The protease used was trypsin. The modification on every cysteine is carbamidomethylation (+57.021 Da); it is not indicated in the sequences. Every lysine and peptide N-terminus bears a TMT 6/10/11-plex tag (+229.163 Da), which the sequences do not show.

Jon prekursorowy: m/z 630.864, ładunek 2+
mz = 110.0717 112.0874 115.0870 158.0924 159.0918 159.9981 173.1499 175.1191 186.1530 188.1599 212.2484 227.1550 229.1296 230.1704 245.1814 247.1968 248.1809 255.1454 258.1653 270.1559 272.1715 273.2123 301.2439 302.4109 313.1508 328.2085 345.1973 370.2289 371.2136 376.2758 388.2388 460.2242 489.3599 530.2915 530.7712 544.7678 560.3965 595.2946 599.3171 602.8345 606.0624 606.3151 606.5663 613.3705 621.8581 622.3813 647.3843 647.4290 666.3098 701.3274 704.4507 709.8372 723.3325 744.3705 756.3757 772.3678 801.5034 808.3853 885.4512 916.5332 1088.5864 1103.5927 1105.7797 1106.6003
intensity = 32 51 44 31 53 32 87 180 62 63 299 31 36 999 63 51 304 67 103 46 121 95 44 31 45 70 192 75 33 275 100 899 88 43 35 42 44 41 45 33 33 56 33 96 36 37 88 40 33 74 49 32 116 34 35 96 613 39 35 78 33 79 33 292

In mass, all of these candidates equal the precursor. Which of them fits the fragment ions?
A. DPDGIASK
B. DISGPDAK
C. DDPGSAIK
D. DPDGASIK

DDPGSAIK, listed as C.

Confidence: 0.99
Peak annotations:
376.2758 → y1
489.3599 → y2
560.3965 → y3
647.4290 → y4
704.4507 → y5
801.5034 → y6
916.5332 → y7
345.1973 → b1
460.2242 → b2
701.3274 → b5
772.3678 → b6
885.4512 → b7
744.3705 → a6
621.8581 → p-H2O^2+
313.1508 → int. PGSA
230.1704 → whole tag